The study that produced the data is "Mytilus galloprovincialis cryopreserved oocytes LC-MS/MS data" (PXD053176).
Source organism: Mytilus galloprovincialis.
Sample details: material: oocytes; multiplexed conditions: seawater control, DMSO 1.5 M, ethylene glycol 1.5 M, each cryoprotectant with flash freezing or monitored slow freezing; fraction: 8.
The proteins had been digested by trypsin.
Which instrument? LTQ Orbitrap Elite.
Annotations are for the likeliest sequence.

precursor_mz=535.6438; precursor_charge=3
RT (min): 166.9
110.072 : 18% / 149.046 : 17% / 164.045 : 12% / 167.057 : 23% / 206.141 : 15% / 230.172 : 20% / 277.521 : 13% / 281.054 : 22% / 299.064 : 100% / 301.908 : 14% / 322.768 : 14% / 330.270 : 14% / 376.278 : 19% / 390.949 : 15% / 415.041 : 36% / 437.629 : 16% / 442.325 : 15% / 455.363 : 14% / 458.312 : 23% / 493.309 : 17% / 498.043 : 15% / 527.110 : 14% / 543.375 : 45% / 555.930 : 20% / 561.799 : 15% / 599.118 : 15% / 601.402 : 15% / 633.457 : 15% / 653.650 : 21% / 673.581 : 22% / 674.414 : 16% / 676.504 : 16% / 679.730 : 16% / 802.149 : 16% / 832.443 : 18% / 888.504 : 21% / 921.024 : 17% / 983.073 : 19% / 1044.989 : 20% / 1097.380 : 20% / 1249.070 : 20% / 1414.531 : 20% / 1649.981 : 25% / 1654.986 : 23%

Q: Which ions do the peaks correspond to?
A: 458.312 [y4]; 832.443 [y7]; 442.325 [b2]; 543.375 [b3]; 674.414 [b4]; 888.504 [b6]; 230.172 [intact tag]

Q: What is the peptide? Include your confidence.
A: (+229.16)-VLTMVDMQLIGR
Probability correct: 0.99

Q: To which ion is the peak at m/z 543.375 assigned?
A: Peak m/z 543.375 -> b3: the first 3 residues (VLT), charge 1+.

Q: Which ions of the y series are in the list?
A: y4 and y7.

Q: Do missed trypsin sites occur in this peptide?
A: None were missed.

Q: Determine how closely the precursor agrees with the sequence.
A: m/z (calc) = 535.6404; error = +6.4 ppm.